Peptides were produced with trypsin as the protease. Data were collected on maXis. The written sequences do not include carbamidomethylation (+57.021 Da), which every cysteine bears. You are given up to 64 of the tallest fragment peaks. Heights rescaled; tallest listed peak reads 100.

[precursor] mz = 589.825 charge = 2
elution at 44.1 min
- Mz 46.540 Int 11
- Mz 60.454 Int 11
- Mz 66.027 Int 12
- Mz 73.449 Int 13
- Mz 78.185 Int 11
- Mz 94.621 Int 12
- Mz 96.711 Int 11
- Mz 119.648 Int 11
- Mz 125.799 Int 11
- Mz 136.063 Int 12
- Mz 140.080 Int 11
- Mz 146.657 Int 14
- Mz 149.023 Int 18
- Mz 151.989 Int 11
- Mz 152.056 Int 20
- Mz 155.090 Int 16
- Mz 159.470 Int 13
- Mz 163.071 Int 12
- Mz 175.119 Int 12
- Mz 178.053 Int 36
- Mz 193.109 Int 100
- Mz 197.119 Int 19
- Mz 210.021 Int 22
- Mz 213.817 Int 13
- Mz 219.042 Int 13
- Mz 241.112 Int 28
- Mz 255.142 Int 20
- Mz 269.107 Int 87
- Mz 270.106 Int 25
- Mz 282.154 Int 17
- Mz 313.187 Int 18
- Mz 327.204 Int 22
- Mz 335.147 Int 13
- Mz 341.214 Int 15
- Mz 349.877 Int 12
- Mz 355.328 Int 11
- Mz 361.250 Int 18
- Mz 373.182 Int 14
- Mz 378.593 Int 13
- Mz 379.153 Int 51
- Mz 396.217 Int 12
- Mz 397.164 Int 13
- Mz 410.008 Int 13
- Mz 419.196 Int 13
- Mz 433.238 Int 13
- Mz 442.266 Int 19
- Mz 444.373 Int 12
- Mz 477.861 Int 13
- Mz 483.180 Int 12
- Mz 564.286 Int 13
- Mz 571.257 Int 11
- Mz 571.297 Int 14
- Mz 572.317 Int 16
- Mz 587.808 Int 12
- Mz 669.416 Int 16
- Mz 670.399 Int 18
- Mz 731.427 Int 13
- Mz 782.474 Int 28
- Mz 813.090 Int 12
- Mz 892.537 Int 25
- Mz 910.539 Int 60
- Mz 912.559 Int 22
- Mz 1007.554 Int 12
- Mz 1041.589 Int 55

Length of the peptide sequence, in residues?
Residue count: 10.

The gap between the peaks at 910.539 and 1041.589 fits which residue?
They sit 131.050 apart, and that matches methionine (M) (residue mass 131.040).

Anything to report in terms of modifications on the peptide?
Negative.

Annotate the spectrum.
175.12 (y1), 669.42 (y6), 782.47 (y7), 910.54 (y8), 1041.59 (y9), 269.11 (b2), 397.16 (b3), 255.14 (y2-NH3), 379.15 (b3-H2O), 241.11 (a2), 327.20 (internal VQV)

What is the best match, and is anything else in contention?
1) HMQLVQVAPR	0.99

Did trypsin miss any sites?
Missed cleavages: none.

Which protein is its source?
WD repeat-containing protein 75 second beta-propeller domain-containing protein (CHLRE_04g215350v5, A0A2K3DTS3), residues 378 to 387.